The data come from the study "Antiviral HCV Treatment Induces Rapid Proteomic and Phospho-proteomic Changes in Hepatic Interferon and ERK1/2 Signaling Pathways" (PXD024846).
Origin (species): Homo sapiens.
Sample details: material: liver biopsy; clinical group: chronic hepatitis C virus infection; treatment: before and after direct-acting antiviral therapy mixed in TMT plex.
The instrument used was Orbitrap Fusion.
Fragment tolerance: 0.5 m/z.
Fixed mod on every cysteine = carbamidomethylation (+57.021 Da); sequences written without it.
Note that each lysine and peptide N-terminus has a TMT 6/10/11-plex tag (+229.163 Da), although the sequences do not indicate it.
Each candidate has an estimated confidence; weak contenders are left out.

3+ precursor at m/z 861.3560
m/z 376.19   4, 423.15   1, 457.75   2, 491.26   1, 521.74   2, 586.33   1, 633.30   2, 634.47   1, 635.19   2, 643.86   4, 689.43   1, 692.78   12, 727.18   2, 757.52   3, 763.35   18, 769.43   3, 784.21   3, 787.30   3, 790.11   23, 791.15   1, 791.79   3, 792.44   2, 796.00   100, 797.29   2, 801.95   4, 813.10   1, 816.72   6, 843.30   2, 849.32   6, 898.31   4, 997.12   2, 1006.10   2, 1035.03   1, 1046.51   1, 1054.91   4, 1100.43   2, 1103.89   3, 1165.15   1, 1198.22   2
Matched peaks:
- y1 +K, 376.19
- y4 +S[+79.9663]ED, 787.30
- y7 +S[+79.9663]ED, 1198.22
- b8(2+), 692.78
- b11(2+) +S[+79.9663]ED, 898.31
- b14(2+) +S[+79.9663]ED, 1103.89
- y7-98, 1100.43
- b5-98(2+), 457.75
- b6-98(2+), 521.74
- b8-98(2+), 643.86
- b10-98(2+), 791.79
- b11-98(2+), 849.32
- b14-98(2+), 1054.91
Match: SGKNS[+79.9663]QEDS[+79.9663]EDS[+79.9663]EDK (tentative) / S[+79.9663]GKNSQEDS[+79.9663]EDS[+79.9663]EDK (tentative)
Protein's organism: Homo sapiens | Precursor neutral mass: 2581.046 Da